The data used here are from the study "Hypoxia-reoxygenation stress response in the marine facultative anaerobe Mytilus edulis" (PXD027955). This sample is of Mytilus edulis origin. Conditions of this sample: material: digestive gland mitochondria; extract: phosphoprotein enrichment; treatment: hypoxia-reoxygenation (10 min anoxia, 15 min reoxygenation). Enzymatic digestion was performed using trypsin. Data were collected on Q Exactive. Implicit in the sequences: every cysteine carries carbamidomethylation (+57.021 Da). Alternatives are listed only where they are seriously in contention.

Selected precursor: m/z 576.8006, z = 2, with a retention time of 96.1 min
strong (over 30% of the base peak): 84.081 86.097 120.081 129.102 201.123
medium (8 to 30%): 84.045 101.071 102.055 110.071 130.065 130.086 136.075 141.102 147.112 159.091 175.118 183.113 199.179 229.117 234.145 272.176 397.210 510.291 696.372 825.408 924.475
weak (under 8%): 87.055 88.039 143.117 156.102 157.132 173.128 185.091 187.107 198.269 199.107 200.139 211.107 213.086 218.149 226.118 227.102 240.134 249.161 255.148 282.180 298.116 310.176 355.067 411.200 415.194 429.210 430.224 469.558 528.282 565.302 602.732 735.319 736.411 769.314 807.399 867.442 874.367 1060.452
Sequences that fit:
1. EVVEWLYSK | high
Error: +0.3 ppm
Cleavages seen: 7 of 8
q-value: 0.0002
Species: Mytilus edulis
Neutral mass: 1151.587 Da
Residues whose order the peaks leave open: E1-V2
Interpreted peaks: 84.045 is imm(E-H2O); 84.081 is imm(K-NH3); 86.097 is imm(L/I); 102.055 is a(1); 129.102 is y(1)-H2O; 130.086 is y(1)-NH3; 136.075 is imm(Y); 147.112 is y(1); 159.091 is imm(W); 201.123 is a(2); 211.107 is b(2)-H2O; 229.117 is b(2); 234.145 is y(2); 310.176 is b(3)-H2O; 397.210 is y(3); 411.200 is int. EWL-H2O; 415.194 is int. VEW; 429.210 is int. EWL; 510.291 is y(4); 528.282 is int. VEWL; 696.372 is y(5); 807.399 is y(6)-H2O; 825.408 is y(6); 924.475 is y(7)